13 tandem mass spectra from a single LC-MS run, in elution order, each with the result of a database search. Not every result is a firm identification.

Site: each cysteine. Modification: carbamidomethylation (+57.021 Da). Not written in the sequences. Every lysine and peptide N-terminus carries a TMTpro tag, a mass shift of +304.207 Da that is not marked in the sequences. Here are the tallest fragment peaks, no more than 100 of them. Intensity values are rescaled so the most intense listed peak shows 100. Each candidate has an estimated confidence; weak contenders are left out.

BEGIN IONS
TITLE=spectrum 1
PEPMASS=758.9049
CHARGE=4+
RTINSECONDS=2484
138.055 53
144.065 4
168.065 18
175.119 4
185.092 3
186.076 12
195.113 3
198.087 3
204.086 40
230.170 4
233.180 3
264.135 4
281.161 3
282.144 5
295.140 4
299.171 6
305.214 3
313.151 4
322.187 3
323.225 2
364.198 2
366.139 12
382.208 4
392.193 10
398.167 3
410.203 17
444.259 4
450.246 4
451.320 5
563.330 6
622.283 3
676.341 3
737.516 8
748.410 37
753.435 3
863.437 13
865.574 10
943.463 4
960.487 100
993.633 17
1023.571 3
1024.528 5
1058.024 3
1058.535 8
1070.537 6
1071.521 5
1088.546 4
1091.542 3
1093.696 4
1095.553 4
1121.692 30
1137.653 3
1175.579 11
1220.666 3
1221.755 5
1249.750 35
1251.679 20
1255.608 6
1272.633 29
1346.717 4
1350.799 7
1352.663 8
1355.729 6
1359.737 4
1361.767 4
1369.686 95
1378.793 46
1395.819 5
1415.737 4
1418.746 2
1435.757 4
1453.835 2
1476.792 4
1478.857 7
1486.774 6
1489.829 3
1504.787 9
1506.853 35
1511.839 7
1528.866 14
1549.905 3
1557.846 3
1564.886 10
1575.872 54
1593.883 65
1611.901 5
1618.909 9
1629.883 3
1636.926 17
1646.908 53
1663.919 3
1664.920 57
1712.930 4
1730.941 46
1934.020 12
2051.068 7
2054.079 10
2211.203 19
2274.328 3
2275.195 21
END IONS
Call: unassigned
Observed mass: 3031.590 Da

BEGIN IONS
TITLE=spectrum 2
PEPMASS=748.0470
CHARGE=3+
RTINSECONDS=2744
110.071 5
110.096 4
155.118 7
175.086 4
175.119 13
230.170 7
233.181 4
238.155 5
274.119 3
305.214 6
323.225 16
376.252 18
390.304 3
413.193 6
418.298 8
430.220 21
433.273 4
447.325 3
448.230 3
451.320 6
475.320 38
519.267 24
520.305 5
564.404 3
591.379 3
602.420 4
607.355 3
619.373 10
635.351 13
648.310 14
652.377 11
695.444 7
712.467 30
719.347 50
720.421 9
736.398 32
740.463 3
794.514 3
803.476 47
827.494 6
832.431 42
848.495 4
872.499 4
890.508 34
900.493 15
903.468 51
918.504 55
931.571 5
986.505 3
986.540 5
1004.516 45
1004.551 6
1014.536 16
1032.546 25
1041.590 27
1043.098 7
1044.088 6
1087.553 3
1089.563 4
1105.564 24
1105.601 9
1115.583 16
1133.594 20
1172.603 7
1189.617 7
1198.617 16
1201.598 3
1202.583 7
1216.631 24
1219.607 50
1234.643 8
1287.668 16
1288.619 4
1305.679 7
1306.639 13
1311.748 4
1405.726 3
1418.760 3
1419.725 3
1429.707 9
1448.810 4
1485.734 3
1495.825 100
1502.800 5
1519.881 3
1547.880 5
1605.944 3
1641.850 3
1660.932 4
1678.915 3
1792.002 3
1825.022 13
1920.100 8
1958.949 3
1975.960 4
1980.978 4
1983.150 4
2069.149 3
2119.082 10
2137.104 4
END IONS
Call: unassigned
Observed mass: 2241.119 Da

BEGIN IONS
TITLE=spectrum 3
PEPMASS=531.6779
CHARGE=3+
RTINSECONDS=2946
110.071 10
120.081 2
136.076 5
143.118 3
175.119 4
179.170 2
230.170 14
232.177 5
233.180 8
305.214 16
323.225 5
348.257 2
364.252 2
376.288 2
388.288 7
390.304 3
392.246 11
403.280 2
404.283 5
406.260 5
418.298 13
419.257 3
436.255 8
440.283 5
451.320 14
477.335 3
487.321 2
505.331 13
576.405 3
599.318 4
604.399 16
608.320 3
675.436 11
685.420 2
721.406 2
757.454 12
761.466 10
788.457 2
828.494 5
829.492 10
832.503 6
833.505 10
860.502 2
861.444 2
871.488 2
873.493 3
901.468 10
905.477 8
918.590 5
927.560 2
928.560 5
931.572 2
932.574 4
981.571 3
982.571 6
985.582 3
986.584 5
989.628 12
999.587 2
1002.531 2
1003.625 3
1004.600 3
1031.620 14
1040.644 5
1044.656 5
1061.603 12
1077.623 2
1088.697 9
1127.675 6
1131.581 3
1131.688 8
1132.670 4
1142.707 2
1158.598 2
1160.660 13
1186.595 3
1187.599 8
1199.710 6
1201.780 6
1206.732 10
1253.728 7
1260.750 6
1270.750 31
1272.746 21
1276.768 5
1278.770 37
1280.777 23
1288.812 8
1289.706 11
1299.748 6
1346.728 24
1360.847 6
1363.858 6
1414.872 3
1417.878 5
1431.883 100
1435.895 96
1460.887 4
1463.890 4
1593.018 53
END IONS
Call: not identified
Observed mass: 1592.012 Da

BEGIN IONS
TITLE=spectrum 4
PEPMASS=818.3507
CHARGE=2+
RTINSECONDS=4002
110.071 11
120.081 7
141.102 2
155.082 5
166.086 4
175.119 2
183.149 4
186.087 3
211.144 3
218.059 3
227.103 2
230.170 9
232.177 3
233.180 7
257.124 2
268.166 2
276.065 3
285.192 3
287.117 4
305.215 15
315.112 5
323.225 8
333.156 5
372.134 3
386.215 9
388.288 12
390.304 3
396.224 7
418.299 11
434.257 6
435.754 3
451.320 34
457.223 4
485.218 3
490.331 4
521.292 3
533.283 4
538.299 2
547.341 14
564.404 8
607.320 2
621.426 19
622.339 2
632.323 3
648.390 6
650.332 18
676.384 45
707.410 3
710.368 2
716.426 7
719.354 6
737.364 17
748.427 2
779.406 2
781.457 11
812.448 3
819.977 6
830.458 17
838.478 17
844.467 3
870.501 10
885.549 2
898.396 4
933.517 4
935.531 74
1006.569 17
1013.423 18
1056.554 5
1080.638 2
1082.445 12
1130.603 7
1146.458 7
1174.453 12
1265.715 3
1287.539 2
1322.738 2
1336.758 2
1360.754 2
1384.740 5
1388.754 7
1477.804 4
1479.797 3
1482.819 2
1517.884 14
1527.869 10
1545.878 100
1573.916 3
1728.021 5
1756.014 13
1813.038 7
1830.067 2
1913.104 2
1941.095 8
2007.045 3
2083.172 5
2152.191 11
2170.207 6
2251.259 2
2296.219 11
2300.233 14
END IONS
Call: no peptide assigned
Observed mass: 1634.687 Da

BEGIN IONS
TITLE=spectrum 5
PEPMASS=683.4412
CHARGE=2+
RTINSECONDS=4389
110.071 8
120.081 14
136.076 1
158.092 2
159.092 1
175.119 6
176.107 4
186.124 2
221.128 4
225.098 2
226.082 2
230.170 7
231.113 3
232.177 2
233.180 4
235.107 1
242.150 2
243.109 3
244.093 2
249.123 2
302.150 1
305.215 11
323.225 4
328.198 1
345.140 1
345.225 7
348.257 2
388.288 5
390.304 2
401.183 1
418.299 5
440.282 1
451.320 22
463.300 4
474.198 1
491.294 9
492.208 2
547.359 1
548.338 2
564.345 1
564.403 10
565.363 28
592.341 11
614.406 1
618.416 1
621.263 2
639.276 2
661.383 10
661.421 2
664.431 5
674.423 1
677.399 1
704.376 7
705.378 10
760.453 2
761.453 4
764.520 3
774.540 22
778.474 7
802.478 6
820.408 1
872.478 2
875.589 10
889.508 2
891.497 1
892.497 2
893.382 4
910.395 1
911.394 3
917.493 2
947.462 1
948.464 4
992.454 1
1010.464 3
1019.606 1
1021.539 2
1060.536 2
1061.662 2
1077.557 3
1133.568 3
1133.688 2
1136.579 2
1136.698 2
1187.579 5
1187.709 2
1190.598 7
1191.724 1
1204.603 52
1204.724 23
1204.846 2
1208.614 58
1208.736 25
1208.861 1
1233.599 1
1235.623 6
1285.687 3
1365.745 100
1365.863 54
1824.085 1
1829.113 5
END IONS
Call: no peptide assigned
Observed mass: 1364.868 Da
Several fragments fit a peptide of similar m/z: IQDVMEGLR (2+, m/z 682.88): y1 175.119, y3 345.225, b3 661.383, y6 704.376, b4 760.453, b5 891.497, y8 947.462, b7 1077.557

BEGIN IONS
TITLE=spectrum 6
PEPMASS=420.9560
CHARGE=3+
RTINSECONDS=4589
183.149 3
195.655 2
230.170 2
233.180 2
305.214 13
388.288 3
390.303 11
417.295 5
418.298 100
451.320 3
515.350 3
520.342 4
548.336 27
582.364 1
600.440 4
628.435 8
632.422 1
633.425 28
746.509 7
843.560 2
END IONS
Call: no confident match
Observed mass: 1259.846 Da

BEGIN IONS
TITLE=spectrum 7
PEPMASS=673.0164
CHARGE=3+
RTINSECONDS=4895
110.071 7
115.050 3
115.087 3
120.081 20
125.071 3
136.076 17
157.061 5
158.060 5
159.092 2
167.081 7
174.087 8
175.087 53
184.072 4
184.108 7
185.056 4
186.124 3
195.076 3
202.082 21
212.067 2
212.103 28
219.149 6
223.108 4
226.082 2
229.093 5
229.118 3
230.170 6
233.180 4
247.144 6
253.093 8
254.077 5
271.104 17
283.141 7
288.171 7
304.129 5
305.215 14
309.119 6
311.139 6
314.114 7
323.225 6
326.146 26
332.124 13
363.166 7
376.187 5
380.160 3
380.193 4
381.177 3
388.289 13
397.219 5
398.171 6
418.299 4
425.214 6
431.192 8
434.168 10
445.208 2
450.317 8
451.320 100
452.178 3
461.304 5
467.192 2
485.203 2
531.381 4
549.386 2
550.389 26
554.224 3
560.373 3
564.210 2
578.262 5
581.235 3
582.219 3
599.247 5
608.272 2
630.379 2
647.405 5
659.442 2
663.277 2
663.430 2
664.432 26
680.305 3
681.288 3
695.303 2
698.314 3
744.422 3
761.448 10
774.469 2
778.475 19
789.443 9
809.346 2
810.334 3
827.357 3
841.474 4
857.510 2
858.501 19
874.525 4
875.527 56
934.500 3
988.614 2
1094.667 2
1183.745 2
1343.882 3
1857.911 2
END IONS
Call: not identified
Observed mass: 2016.027 Da

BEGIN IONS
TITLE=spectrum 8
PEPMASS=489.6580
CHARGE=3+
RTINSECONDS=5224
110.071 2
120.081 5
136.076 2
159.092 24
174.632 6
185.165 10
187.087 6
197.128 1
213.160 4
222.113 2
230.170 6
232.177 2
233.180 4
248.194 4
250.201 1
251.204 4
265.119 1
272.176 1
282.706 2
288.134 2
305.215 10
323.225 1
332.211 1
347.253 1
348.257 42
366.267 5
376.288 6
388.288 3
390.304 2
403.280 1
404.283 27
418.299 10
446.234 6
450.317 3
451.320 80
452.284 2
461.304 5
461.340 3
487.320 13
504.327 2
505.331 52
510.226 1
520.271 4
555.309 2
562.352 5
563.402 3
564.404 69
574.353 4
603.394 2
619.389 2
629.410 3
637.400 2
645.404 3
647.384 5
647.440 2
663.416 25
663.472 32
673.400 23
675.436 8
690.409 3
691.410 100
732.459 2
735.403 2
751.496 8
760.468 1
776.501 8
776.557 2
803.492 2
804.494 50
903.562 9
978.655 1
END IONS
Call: TRELVLK - low
Observed mass: 1465.952 Da
Fragment ions:
185.165	LV-CO internal
213.160	LV internal
282.706	y2++
305.215	cleaved tag
451.320	y1
452.284	b5++
564.404	y2
663.416	a3
663.472	y3
673.400	b3-H2O
691.410	b3
776.501	a4
776.557	y4
804.494	b4
903.562	b5

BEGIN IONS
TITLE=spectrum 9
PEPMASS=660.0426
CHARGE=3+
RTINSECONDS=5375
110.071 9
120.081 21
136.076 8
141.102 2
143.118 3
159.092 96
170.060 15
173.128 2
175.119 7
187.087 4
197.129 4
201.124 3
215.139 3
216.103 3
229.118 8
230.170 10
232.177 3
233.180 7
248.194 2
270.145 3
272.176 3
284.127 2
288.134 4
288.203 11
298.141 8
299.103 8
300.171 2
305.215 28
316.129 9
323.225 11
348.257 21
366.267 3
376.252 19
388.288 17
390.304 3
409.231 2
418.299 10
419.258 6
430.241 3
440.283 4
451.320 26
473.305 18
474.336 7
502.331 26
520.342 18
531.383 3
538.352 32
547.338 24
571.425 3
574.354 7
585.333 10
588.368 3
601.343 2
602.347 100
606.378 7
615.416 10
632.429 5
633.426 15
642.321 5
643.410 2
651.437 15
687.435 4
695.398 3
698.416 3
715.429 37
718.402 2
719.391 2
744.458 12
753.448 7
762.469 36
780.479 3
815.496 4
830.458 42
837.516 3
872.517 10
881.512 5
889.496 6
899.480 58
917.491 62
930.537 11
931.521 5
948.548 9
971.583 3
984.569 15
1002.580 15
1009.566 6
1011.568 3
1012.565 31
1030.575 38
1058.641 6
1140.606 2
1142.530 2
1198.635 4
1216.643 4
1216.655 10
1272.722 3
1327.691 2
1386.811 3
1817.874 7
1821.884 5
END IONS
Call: unidentified
Observed mass: 1977.106 Da

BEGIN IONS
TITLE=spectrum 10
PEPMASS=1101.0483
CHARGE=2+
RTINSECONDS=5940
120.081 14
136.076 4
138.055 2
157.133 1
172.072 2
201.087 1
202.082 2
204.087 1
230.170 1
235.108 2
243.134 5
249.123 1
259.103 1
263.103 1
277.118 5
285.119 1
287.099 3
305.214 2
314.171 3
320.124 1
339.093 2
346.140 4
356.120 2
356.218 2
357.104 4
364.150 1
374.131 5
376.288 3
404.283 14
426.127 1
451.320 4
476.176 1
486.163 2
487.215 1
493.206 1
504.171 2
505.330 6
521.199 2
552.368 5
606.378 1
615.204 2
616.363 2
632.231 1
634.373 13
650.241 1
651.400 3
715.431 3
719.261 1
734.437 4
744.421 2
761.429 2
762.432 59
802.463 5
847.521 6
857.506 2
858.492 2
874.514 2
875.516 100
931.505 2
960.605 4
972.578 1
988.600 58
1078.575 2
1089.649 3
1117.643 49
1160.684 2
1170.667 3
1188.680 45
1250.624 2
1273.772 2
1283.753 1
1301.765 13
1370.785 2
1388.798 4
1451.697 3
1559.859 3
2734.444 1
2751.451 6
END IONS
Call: unknown
Observed mass: 2200.082 Da

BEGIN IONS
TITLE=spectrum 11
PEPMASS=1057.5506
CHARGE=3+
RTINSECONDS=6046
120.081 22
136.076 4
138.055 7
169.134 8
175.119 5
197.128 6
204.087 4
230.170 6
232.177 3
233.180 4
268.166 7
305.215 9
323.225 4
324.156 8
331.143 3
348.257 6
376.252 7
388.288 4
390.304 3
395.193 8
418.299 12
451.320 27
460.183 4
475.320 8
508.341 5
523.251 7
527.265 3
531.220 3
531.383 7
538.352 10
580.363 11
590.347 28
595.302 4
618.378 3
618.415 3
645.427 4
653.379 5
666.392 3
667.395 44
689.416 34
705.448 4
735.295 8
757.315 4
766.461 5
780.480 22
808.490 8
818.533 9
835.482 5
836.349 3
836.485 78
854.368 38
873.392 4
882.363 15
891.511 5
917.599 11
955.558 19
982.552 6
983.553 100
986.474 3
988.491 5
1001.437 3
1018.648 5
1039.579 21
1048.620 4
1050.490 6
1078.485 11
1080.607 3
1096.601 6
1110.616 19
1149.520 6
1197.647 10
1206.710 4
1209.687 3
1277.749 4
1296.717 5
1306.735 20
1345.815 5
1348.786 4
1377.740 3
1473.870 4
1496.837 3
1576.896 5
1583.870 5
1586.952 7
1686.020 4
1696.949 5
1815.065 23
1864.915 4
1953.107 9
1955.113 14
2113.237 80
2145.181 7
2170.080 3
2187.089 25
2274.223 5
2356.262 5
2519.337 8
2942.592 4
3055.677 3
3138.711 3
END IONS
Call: none found
Observed mass: 3169.630 Da

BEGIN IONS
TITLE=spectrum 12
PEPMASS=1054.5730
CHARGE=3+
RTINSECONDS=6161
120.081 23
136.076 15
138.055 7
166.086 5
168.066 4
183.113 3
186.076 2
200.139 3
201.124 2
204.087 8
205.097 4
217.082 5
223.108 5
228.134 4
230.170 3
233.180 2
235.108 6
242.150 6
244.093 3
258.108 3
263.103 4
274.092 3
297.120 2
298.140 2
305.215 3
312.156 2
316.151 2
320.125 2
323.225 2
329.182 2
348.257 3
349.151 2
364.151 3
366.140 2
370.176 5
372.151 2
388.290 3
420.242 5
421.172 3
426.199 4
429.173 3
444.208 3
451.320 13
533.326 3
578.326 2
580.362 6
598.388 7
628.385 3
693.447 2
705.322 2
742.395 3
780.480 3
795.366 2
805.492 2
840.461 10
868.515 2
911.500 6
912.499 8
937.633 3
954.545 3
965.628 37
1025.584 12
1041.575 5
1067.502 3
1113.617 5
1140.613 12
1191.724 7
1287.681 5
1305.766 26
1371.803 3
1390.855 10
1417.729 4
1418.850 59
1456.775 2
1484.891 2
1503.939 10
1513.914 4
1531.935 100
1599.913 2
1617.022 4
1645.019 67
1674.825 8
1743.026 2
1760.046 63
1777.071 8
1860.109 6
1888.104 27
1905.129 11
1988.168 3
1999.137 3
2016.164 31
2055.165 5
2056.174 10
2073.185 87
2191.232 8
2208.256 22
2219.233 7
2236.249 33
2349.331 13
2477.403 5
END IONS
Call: unidentified
Observed mass: 3160.697 Da
Several fragments fit a peptide of similar m/z: LCYVALDFEQEMATAASSSSLEK (3+, m/z 1053.53): y1 451.320, b2 578.326, y2 580.362, y3 693.447, y4 780.480, b4 840.461, b5 911.500, y6 954.545, y7 1041.575

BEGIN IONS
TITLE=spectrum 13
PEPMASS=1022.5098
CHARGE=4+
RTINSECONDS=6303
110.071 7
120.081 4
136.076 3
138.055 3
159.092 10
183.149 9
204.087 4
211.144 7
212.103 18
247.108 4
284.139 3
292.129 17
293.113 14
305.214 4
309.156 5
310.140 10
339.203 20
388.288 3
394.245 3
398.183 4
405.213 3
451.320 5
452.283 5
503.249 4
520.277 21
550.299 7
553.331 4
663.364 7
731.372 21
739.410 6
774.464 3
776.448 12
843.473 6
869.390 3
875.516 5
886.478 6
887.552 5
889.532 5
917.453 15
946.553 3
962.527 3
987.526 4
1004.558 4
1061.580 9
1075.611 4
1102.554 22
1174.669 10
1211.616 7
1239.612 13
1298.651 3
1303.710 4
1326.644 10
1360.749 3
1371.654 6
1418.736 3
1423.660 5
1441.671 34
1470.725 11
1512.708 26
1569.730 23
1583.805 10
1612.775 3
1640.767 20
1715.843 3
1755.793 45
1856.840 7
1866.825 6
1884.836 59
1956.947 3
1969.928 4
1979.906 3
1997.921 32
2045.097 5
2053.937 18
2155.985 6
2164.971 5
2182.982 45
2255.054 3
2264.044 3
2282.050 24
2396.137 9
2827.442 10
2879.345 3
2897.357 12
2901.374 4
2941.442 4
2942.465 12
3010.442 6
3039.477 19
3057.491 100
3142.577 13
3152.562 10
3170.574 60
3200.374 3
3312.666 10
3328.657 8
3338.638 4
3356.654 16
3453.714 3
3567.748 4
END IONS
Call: no reliable match
Observed mass: 4086.010 Da

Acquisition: Sample origin: Rattus norvegicus. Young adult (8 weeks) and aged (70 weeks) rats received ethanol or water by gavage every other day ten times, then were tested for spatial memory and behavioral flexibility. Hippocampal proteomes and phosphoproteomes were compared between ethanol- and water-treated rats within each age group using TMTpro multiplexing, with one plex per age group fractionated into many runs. Conditions of this sample: material: hippocampus; time: aged (70 weeks old at start); tmt mix: ethanol gavage and water gavage rats; fraction: 3. For digestion, trypsin was used. What were the spectra measured on? Q Exactive HF.